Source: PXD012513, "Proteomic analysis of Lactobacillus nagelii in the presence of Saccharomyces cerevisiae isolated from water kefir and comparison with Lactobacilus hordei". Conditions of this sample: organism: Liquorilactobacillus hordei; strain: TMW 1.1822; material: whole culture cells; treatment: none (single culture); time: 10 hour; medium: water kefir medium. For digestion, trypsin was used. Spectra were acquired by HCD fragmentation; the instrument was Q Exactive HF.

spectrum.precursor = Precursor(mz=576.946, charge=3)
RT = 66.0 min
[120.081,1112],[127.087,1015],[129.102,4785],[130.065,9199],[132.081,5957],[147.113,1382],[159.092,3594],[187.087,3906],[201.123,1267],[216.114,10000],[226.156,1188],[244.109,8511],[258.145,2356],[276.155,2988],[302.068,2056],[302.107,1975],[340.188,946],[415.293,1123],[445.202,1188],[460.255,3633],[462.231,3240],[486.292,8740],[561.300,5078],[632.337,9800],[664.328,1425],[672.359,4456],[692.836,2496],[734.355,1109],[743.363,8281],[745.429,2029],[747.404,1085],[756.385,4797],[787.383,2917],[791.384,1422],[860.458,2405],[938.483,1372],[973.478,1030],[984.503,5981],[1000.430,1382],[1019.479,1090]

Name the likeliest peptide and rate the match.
{"GWTGPKEWDGEPIEK": "confident"}

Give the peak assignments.
147.113 [y1], 276.155 [y2], 486.292 [y4], 672.359 [y6], 787.383 [y7], 664.328 [y11++], 692.836 [y12++], 743.363 [y13++], 244.109 [b2], 129.102 [y1-H2O], 258.145 [y2-H2O], 734.355 [y13-H2O++], 216.114 [a2], 226.156 [int PK], 340.188 [int EPI], 159.092 [immonium W]
Probable second peptide in the scan: AKIQDEAIDIAVNNSK (3+), giving 462.231 [y4], 561.300 [y5], 632.337 [y6], 756.385 [b7], 984.503 [b9]